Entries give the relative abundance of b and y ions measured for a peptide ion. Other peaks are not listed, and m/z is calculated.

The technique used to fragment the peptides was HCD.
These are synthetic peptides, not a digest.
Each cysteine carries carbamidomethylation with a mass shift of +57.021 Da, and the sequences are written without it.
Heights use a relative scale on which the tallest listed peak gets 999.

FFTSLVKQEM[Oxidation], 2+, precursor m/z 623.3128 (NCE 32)
<peaks>
166.053: 356 y1;
295.096: 87 y2;
295.144: 838 b2;
382.205: 28 y6++;
396.192: 205 b3;
423.154: 208 y3;
425.721: 10 y7++;
476.244: 9 y8++;
483.224: 25 b4;
551.249: 999 y4;
596.308: 33 b5;
650.318: 699 y5;
695.376: 14 b6;
763.402: 275 y6;
850.434: 375 y7;
951.482: 550 y8;
1080.572: 40 b9;
1098.550: 51 y9
</peaks>

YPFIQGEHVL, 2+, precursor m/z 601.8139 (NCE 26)
<peaks>
132.102: 18 y1;
231.170: 107 y2;
261.123: 213 b2;
368.229: 75 y3;
398.222: 7 y7++;
408.192: 168 b3;
471.756: 64 y8++;
486.732: 981 b8++;
497.272: 12 y4;
520.282: 999 y9++;
521.276: 89 b4;
536.267: 522 b9++;
554.293: 171 y5;
649.334: 59 b5;
682.352: 257 y6;
706.356: 8 b6;
795.436: 251 y7;
835.398: 123 b7;
942.504: 425 y8;
972.457: 291 b8;
1039.557: 136 y9;
1071.526: 13 b9
</peaks>

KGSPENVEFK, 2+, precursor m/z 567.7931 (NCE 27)
<peaks>
147.113: 286 y1;
186.124: 150 b2;
273.156: 183 b3;
294.181: 999 y2;
307.151: 10 b6++;
356.685: 34 b7++;
370.208: 9 b4;
421.206: 33 b8++;
423.224: 103 y3;
431.719: 98 y7++;
475.235: 97 y8++;
494.740: 27 b9++;
499.251: 45 b5;
522.292: 35 y4;
613.294: 57 b6;
636.335: 85 y5;
712.362: 141 b7;
765.378: 39 y6;
841.405: 858 b8;
862.430: 517 y7;
949.463: 233 y8;
988.473: 294 b9;
1006.484: 849 y9
</peaks>

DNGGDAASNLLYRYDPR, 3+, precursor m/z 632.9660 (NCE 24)
<peaks>
175.119: 11 y1;
230.077: 173 b2;
272.172: 999 y2;
287.099: 52 b3;
344.120: 27 b4;
459.147: 32 b5;
530.184: 11 b6;
601.221: 10 b7;
605.322: 36 y9++;
648.838: 158 y10++;
684.357: 255 y11++;
719.875: 220 y12++;
777.389: 158 y13++;
805.900: 122 y14++;
813.363: 65 b15++;
834.410: 441 y15++;
982.510: 43 y7
</peaks>

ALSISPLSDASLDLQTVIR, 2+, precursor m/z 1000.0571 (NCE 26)
<peaks>
175.119: 84 y1;
185.128: 73 b2;
272.160: 216 b3;
288.203: 96 y2;
385.245: 84 b4;
387.271: 54 y3;
472.277: 316 b5;
488.319: 137 y4;
569.329: 42 b6;
616.378: 107 y5;
682.413: 52 b7;
729.462: 145 y6;
764.422: 836 y14++;
769.445: 30 b8;
807.938: 415 y15++;
844.489: 210 y7;
864.481: 47 y16++;
884.472: 39 b9;
907.997: 91 y17++;
955.509: 43 b10;
957.573: 119 y8;
1042.542: 29 b11;
1044.605: 272 y9;
1115.642: 195 y10;
1155.626: 17 b12;
1230.669: 211 y11;
1270.652: 30 b13;
1317.701: 303 y12;
1383.737: 14 b14;
1430.785: 75 y13;
1511.795: 24 b15;
1527.838: 999 y14;
1614.870: 403 y15;
1727.954: 6 y16;
1814.986: 21 y17
</peaks>

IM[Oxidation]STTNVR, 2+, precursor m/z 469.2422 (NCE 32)
<peaks>
175.119: 82 y1;
261.127: 85 b2;
274.187: 22 y2;
348.159: 17 b3;
388.230: 37 y3;
412.700: 50 y7++;
489.278: 94 y4;
590.326: 143 y5;
677.358: 999 y6;
824.393: 167 y7
</peaks>

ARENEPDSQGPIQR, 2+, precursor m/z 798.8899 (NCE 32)
<peaks>
175.119: 234 y1;
228.146: 66 b2;
303.178: 54 y2;
357.188: 40 b3;
471.231: 66 b4;
499.257: 15 y9++;
513.314: 55 y4;
542.736: 33 b10++;
570.336: 115 y5;
591.263: 25 b11++;
600.274: 387 b5;
698.394: 52 y6;
763.371: 22 y13++;
785.426: 999 y7;
812.353: 887 b7;
899.385: 37 b8;
900.453: 21 y8;
997.506: 609 y9;
1027.444: 120 b9;
1084.465: 175 b10;
1126.549: 60 y10;
1240.592: 89 y11;
1294.602: 86 b12;
1369.634: 116 y12;
1422.661: 106 b13
</peaks>

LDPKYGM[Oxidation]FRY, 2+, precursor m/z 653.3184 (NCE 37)
<peaks>
182.081: 31 y1;
229.118: 77 b2;
338.182: 34 y2;
485.251: 99 y3;
490.737: 238 y7++;
539.263: 359 y8++;
617.329: 26 b5;
632.286: 26 y4;
689.308: 555 y5;
852.371: 999 y6;
980.466: 250 y7;
1077.519: 58 y8
</peaks>